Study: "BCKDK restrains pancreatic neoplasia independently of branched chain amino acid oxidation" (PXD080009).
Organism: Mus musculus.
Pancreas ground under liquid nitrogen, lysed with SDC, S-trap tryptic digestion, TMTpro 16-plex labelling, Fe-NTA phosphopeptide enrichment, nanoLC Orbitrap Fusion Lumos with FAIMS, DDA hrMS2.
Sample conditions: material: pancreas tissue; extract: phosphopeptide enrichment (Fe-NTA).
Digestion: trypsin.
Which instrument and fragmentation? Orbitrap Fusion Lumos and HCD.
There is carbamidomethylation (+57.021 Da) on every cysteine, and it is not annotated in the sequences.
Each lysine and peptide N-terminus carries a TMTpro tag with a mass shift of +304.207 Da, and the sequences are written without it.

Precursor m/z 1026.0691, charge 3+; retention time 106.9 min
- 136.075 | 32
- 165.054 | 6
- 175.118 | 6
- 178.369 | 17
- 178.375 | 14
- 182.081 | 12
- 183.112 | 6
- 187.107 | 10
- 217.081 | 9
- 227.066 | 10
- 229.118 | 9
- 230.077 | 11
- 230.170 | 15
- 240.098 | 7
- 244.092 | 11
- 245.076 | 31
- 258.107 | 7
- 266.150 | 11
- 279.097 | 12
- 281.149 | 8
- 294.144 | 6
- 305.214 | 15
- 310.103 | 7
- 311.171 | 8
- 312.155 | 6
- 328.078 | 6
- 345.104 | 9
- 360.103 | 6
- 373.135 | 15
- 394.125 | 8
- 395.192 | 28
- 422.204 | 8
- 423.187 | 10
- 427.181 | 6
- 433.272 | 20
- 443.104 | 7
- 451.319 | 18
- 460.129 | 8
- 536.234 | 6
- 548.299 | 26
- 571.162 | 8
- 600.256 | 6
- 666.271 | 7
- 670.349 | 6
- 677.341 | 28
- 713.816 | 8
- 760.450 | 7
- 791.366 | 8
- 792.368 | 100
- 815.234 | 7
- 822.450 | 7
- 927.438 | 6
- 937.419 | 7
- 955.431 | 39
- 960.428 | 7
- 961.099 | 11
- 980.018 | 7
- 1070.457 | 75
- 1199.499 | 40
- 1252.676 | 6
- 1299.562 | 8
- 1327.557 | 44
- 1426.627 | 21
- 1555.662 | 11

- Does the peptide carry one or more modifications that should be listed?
  Yes. On the peptide: phosphorylation on S12.

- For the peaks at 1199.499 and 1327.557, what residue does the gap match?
  The gap equals 128.058 and corresponds to glutamine (Q), which has a residue mass of 128.059.

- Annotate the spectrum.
  y1 182.081, y2 281.149, b1 433.272, b2 548.299, b3 677.341, b4 792.368, b5 955.431, b6 1070.457, b7 1199.499, b8 1327.557, b9 1426.627, b10 1555.662, b5-18 937.419, a5 927.438, a8 1299.562, int. DE-28 217.081, int. DE-18 227.066, int. VE 229.118, int. DN 230.077, int. EQ-18 240.098, int. QD 244.092, int. DE 245.076, int. EQ 258.107, int. DY 279.097, int. DDN 345.104, int. DED 360.103, int. DEQ 373.135, int. DYD 394.125, int. DDND 460.129, Y immonium 136.075, whole tag 305.214

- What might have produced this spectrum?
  {"QDEDYDEQVEES[Phospho]LQDEDDNDVY": "very high"}

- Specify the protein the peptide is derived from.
  Importin-5 (Ipo5, Q8BKC5), residues 816 to 837.

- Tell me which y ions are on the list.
  y1 and y2.